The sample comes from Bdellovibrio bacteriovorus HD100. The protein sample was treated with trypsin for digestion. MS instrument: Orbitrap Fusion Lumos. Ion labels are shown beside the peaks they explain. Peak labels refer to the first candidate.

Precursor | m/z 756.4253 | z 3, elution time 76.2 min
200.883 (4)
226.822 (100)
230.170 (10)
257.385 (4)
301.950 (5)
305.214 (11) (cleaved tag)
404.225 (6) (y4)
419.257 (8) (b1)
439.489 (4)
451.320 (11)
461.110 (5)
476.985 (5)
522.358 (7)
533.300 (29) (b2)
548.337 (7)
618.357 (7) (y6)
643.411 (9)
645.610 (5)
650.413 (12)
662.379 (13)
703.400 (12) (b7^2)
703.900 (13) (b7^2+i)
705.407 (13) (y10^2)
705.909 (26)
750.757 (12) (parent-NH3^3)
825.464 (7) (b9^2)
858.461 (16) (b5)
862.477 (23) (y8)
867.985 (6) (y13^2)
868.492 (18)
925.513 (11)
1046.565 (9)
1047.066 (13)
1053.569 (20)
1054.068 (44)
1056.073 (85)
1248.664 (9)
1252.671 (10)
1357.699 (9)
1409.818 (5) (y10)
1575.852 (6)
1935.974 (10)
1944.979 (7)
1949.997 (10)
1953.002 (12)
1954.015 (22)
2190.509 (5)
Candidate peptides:
  (tmtpro)-NNPIDK(tmtpro)DLMTLTAGR: fairly high, 95%
Modifications: a TMTpro tag on the N-terminus and a TMTpro tag on K6
Backbone bonds with an ion: 6 of 14
Protein match: Uncharacterized protein (Bd2369, Q6MKL9)
Protein positions: 227-241
Species: Bdellovibrio bacteriovorus